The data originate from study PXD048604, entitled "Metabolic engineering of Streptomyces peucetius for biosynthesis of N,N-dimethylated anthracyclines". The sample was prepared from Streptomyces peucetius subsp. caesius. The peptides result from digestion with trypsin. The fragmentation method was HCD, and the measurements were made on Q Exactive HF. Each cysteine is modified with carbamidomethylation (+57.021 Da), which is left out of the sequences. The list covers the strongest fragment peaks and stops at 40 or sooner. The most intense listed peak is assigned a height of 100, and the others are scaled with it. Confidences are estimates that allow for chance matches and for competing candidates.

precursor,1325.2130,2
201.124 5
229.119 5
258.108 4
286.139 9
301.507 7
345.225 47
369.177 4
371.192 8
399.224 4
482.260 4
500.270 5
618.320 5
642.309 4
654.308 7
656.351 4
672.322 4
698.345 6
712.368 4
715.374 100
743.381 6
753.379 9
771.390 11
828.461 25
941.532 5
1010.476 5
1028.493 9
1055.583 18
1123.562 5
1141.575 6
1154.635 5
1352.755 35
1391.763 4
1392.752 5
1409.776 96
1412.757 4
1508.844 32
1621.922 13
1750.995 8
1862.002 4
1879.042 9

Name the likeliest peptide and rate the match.
DLGLTDGVQELVGPTVNILPGTDGIR (confidence 99%)

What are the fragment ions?
201.124 is a2; 229.119 is b2; 258.108 is int(QE); 286.139 is b3; 345.225 is y3; 371.192 is int(QEL); 399.224 is b4; 482.260 is b5-H2O; 500.270 is b5; 618.320 is y6; 654.308 is b7-H2O; 672.322 is b7; 698.345 is y7-NH3; 715.374 is y7; 753.379 is b8-H2O; 771.390 is b8; 828.461 is y8; 941.532 is y9; 1010.476 is b10-H2O; 1028.493 is b10; 1055.583 is y10; 1123.562 is b11-H2O; 1141.575 is b11; 1352.755 is y13; 1391.763 is y14-H2O; 1392.752 is y14-NH3; 1409.776 is y14; 1508.844 is y15; 1621.922 is y16; 1862.002 is y18-NH3; 1879.042 is y18

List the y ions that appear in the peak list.
y3, y6, y7, y8, y9, y10, y13, y14, y15, y16 and y18.

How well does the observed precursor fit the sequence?
Compared with the calculated m/z (1325.2083), the error amounts to +3.5 ppm.